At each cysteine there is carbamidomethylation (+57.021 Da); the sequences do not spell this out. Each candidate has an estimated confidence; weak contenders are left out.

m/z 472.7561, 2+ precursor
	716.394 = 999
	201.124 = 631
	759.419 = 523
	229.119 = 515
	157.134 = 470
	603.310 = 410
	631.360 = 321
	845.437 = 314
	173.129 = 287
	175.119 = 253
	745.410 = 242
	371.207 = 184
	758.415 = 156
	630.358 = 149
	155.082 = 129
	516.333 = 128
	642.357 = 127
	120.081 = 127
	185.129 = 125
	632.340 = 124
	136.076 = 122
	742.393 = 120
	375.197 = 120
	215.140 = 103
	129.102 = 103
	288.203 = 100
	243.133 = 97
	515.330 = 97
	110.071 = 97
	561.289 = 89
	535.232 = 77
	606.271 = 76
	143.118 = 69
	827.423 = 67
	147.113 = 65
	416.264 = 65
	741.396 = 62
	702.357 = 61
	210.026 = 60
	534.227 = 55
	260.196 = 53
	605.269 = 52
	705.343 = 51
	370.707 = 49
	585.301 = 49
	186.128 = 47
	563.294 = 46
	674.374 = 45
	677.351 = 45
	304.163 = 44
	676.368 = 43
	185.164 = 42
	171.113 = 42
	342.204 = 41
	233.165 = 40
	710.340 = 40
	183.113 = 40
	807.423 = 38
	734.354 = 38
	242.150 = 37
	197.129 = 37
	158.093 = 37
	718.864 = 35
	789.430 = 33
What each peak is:
mz,ion
175.119,y1 +R
304.163,y2 +E
375.197,y3 +A
603.310,y5 +EV
716.394,y6 +L
845.437,y7 +E
229.119,b2 +VE
342.204,b3 +L
158.093,y1-NH3
585.301,y5-H2O
827.423,y7-H2O
201.124,a2
Match: VELEVAER (99%)
Molecular formula: C40H69N11O15; Mass error: +0.2 ppm; Bond coverage: 6 of 7; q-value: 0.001; Protein: Golgb1 protein (Golgb1, B2RWW2); Protein positions: 332-339; Species: Mus musculus; Precursor neutral mass: 943.498 Da
Looks chimeric with: ALQDVQIR, charge 2, m/z 471.77; its peaks: b2 185.129, y2 288.203, y3 416.264, y4 515.330, y5 630.358, y6 758.415

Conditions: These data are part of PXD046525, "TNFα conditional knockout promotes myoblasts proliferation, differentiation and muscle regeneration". In terms of species, the sample is from Mus musculus. Recorded for this sample: material: primary myoblasts; genotype: floxed control (Tnf flox); time: 2 days differentiation; extract: nuclear protein fraction. Protein digestion was performed with trypsin. Fragment spectra were generated by HCD and measured on Orbitrap Exploris 480.